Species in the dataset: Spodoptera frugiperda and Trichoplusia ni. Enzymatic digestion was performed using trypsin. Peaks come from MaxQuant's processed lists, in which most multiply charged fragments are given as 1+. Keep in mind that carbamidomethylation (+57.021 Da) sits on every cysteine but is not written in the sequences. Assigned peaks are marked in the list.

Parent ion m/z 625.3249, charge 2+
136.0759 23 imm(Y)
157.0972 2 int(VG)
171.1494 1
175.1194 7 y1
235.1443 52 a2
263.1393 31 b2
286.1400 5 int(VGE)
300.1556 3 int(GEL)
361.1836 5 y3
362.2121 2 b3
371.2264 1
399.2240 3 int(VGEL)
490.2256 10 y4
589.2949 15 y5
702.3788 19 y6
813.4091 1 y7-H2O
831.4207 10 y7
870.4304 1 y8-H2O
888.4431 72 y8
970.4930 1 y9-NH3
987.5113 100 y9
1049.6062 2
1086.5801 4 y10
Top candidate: YVVGELVEADR (prob. 99%)
PTMs: none
Molecular formula: C55H88N14O19
Monoisotopic mass: 1248.6350 Da
Error: +0.2 ppm
Observed mass: 1248.635 Da